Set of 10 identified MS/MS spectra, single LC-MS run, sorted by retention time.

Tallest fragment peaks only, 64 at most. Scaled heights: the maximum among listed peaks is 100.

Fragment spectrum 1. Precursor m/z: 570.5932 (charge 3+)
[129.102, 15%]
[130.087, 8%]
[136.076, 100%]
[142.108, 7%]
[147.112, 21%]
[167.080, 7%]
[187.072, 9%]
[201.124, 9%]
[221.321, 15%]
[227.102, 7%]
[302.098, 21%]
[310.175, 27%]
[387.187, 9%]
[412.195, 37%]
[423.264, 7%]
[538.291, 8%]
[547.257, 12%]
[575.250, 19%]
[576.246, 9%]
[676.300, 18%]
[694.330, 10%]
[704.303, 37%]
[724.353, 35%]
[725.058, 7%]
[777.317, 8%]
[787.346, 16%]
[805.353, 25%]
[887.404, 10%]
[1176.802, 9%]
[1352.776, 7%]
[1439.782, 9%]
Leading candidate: ESGRYETYGEDLYK [90%]
PTMs: none | Monoisotopic mass: 1708.7580 Da | Matched intensity: 72% | Protein match: Proline--tRNA ligase (proS, Q04MI4) | Species: Streptococcus pneumoniae | Residues whose order the peaks leave open: E1-T7, G9-E10
Peaks accounted for:
129.102	y1-H2O
130.087	y1-NH3
136.076	immonium Y
147.112	y1
187.072	int GE
302.098	int GED
310.175	y2
412.195	b4-H2O
423.264	y3
538.291	y4
575.250	b5-H2O
576.246	b5-NH3
704.303	b6-H2O
724.353	y6
805.353	b7-H2O
887.404	y7

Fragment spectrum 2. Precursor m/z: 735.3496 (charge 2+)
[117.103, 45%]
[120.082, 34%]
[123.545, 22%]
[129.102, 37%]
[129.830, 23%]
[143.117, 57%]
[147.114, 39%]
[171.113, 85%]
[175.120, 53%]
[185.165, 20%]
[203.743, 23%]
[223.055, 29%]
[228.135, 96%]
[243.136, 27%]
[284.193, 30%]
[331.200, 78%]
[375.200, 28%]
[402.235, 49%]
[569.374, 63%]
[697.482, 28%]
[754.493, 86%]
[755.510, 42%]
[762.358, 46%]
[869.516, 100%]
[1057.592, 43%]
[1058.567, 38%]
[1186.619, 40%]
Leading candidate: VQFFADSGTDAPSK [90%]
PTMs: none | Monoisotopic mass: 1468.6834 Da | Matched intensity: 32% | Protein match: Beta-galactosidase (bgaA, A0A0H2UP19) | Species: Streptococcus pneumoniae | Residues whose order the peaks leave open: V1-Q2, F4-D6, S7-D10, P12-S13
Peaks accounted for:
120.082	immonium F
129.102	y1-H2O
147.114	y1
228.135	b2
331.200	y3
375.200	b3
402.235	y4
762.358	y8

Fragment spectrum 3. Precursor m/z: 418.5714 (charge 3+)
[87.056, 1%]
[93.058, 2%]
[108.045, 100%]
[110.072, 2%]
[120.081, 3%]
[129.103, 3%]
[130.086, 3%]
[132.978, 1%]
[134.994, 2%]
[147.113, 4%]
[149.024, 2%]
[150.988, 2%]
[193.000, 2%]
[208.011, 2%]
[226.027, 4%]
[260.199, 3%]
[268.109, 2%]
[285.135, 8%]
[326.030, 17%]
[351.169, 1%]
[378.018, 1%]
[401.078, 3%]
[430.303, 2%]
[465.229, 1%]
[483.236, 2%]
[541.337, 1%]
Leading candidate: FHPTVNQGILK [99%]
PTMs: none | Monoisotopic mass: 1252.6928 Da | Matched intensity: 19% | Protein match: Glutamate dehydrogenase (gdhA, A0A0H2ZR49) | Species: Streptococcus pneumoniae | Residues whose order the peaks leave open: F1-H2, P3-T4, V5-Q7, G8-I9
Peaks accounted for:
87.056	immonium N
110.072	immonium H
120.081	immonium F
129.103	y1-H2O
130.086	y1-NH3
147.113	y1
260.199	y2
285.135	b2
430.303	y4
465.229	b4-H2O
483.236	b4
541.337	y5-NH3

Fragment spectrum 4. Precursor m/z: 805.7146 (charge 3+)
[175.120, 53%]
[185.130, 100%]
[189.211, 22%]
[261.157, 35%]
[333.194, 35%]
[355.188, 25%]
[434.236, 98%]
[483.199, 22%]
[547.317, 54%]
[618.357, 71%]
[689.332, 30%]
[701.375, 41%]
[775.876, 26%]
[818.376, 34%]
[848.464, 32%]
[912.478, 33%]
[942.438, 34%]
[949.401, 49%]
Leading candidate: AIIGDGGAM[+15.9949]GGKDSQEFM[+15.9949]AITSAR [90%]
PTMs: oxidation on M9 and oxidation on M18 | Monoisotopic mass: 2414.1206 Da | Matched intensity: 60% | Protein match: Proline--tRNA ligase (proS, Q04MI4) | Species: Streptococcus pneumoniae | Residues whose order the peaks leave open: A1-I2, I3-E16, F17-M18, S22-A23
Peaks accounted for:
175.120	y1
185.130	b2
333.194	y3
434.236	y4
547.317	y5
618.357	y6
848.464	y8-CH4SO
912.478	y8

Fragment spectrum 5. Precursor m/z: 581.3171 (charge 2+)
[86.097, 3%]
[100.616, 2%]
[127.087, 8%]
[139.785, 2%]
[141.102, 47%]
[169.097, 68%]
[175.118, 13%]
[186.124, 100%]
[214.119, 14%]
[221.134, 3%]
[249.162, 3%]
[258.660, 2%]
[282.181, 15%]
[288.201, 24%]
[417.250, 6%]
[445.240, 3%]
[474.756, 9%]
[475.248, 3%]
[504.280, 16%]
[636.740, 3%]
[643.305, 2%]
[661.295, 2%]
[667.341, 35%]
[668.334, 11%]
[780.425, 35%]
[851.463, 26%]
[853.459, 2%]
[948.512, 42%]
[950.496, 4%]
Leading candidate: NVPALYSEIR [99%]
PTMs: none | Monoisotopic mass: 1160.6190 Da | Matched intensity: 90% | Protein match: Stress response regulator gls24 homolog (SPD_1590, A0A0H2ZNN3) | Species: Streptococcus pneumoniae | Residues whose order the peaks leave open: N1-V2
Peaks accounted for:
86.097	immonium L/I
141.102	int PA-CO
169.097	int PA
175.118	y1
186.124	a2
214.119	b2
282.181	int PAL
288.201	y2
417.250	y3
474.756	y8^2
504.280	y4
667.341	y5
780.425	y6
851.463	y7
948.512	y8

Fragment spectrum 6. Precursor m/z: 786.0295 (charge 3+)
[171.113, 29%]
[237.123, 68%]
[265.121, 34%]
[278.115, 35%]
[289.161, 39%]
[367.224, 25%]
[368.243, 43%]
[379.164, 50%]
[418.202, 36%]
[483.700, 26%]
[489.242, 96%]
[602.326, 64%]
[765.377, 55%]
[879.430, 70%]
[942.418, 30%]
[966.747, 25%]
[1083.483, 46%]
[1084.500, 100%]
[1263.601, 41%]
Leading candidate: TYNYVYSSDPSSLNYLAENR [90%]
PTMs: none | Monoisotopic mass: 2355.0655 Da | Matched intensity: 60% | Protein match: Oligopeptide-binding protein AliB (aliB, P0A4G0) | Species: Streptococcus pneumoniae | Residues whose order the peaks leave open: T1-Y2, Y4-L13, N19-R20
Peaks accounted for:
237.123	a2
265.121	b2
278.115	int YN
289.161	y2
379.164	b3
418.202	y3
489.242	y4
602.326	y5
765.377	y6
879.430	y7

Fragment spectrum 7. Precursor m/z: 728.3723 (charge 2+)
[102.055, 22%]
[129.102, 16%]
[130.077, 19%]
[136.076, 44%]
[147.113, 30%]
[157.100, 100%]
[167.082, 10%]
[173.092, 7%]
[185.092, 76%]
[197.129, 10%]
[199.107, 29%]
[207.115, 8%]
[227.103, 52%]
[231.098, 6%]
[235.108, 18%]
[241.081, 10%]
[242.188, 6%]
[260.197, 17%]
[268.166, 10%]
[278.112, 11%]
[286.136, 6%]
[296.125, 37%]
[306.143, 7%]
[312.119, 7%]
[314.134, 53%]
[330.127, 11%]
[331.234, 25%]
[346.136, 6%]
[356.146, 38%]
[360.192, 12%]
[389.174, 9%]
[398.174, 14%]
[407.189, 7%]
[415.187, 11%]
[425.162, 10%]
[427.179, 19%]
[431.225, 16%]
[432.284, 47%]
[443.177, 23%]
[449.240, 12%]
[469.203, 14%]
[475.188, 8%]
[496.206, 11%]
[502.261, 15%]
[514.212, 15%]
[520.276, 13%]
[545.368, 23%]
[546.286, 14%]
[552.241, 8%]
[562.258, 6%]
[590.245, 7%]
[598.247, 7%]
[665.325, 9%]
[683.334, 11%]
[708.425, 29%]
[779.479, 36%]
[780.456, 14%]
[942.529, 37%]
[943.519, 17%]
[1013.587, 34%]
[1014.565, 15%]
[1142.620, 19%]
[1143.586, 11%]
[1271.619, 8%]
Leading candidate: SPEEAYAYLTALK [99%]
PTMs: none | Monoisotopic mass: 1454.7293 Da | Matched intensity: 64% | Protein match: Aspartyl/glutamyl-tRNA(Asn/Gln) amidotransferase subunit B (gatB, Q04M42) | Species: Streptococcus pneumoniae | Residues whose order the peaks leave open: S1-P2
Peaks accounted for:
102.055	immonium E
129.102	y1-H2O
136.076	immonium Y
147.113	y1
167.082	b2-H2O
173.092	int TA
185.092	b2
199.107	int PE-CO
207.115	int AY-CO
227.103	int PE
235.108	int AY
242.188	y2-H2O
260.197	y2
286.136	a3
296.125	b3-H2O
306.143	int AYA
314.134	b3
331.234	y3
356.146	int PEE
398.174	int YAY
425.162	b4-H2O
427.179	int PEEA
432.284	y4
443.177	b4
449.240	int AYLT
496.206	b5-H2O
514.212	b5
545.368	y5
590.245	int PEEAY
708.425	y6
779.479	y7
942.529	y8
1142.620	y10

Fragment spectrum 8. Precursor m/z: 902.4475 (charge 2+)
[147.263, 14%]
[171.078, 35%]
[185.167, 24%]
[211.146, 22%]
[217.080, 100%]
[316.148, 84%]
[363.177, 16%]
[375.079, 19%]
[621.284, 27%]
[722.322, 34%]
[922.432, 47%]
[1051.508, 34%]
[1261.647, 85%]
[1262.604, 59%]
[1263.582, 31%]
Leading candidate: TDVLNPLESLTEEDTK [90%]
PTMs: none | Monoisotopic mass: 1802.8786 Da | Matched intensity: 46% | Protein match: Zinc-binding lipoprotein AdcA (adcA, O05703) | Species: Streptococcus pneumoniae | Residues whose order the peaks leave open: T1-D2, L4-E8, S9-L10, E12-K16
Peaks accounted for:
217.080	b2
316.148	b3
621.284	y5
722.322	y6
922.432	y8

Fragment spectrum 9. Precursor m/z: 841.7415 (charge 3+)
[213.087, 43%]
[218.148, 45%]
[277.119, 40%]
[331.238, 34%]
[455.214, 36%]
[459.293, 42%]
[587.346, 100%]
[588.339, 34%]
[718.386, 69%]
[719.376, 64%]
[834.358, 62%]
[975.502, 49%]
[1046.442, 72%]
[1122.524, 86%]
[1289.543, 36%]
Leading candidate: DAFKQEDPDLEIFEQMGAGALAK [90%]
PTMs: none | Monoisotopic mass: 2522.1999 Da | Matched intensity: 73% | Protein match: Probable nitronate monooxygenase (fabK, A0A0H2ZNM6) | Species: Streptococcus pneumoniae | Residues whose order the peaks leave open: D1-D7, P8-D9, L10-F13, E14-Q15, G17-A18, G19-A20, A22-K23
Peaks accounted for:
213.087	int DP
218.148	y2
277.119	int FE
331.238	y3
455.214	int PDLE
459.293	y5
587.346	y7
718.386	y8
834.358	b7
975.502	y10
1046.442	b9

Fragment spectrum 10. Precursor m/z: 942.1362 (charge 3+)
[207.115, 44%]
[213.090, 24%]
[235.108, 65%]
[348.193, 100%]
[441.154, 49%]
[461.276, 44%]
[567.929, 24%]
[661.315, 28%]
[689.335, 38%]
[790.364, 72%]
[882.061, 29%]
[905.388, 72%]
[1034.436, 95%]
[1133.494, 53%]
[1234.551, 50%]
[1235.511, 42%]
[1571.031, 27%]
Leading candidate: AYLLVQPDLSFETITVEDTNAEEAR [90%]
PTMs: none | Monoisotopic mass: 2823.3814 Da | Matched intensity: 74% | Protein match: Phosphoenolpyruvate-protein phosphotransferase (ptsI, A0A0H2ZMY1) | Species: Streptococcus pneumoniae | Residues whose order the peaks leave open: A1-Y2, V5-I14, N20-R25
Peaks accounted for:
207.115	a2
235.108	b2
348.193	b3
461.276	b4
689.335	y6
790.364	y7
905.388	y8
1034.436	y9
1133.494	y10
1234.551	y11

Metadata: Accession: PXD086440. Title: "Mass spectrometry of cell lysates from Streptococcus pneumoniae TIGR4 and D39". The study covers Streptococcus pneumoniae TIGR4 and Streptococcus pneumoniae D39. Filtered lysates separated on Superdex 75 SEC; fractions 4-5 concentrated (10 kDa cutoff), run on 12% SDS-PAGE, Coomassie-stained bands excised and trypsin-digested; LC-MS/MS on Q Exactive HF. Protease for the digest: trypsin. Acquisition was done on Q Exactive HF.